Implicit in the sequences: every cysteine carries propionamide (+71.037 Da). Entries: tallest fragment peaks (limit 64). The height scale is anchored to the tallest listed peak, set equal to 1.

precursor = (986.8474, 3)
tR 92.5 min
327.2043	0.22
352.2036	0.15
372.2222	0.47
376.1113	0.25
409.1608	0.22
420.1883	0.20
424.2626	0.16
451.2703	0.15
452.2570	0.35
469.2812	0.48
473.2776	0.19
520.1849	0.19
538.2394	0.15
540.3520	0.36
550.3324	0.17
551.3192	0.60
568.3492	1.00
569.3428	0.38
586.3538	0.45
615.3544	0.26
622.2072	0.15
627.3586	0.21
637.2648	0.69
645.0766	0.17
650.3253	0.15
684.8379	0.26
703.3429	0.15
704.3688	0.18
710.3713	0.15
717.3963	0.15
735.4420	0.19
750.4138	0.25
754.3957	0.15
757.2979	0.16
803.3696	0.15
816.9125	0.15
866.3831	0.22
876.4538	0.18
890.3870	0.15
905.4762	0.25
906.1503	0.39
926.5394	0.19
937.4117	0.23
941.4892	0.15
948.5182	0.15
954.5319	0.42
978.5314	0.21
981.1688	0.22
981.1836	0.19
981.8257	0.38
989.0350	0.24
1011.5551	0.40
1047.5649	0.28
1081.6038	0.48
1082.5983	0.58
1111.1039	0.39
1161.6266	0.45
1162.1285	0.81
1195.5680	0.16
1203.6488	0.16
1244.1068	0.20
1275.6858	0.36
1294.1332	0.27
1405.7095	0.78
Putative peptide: no peptide assigned

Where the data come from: The specimen is from Homo sapiens. Sample conditions: material: cerebral cortex; clinical group: Alzheimer disease; extract: sarkosyl-insoluble fraction. The peptides result from digestion with trypsin. The instrument in this experiment was timsTOF Pro.